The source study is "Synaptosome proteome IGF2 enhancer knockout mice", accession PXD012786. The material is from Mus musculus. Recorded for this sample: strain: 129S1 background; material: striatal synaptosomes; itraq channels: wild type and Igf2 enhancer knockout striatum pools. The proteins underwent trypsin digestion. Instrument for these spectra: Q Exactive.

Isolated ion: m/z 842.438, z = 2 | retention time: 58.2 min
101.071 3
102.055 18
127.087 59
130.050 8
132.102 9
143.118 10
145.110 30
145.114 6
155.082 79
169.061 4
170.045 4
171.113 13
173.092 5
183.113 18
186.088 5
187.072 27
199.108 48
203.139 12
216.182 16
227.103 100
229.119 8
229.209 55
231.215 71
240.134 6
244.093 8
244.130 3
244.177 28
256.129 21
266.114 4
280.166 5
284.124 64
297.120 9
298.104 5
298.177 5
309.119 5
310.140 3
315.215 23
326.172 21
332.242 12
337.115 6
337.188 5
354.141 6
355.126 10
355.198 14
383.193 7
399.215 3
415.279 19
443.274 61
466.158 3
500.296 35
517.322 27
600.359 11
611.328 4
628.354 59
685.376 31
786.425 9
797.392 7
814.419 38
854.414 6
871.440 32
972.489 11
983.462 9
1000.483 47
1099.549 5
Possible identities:
- [iTRAQ4plex]-VAQGQGEGEVGPEVAL, 99%
Chemical formula: C69[13C]3H118N19[15N]O26 | Backbone bonds with an ion: 12 of 15 | Measured neutral mass: 1682.861 Da
Labelled peaks: int GPE at 284.124, b3 at 443.274, b5 at 628.354, b9 at 1000.483, b7 at 814.419, b4 at 500.296, b8 at 871.440, b6 at 685.376, whole tag at 145.110, b1 at 244.177, b2 at 315.215, int PEV at 326.172, a3 at 415.279, imm(E) at 102.055, a1 at 216.182, y2 at 203.139, a5 at 600.359, a9 at 972.489, a7 at 786.425, y1 at 132.102, b9-NH3 at 983.462, int GEG at 244.093, b7-NH3 at 797.392, int EVGP at 383.193, b8-NH3 at 854.414, b10 at 1099.549, b5-NH3 at 611.328, int GPE-H2O at 266.114, imm(Q) at 101.071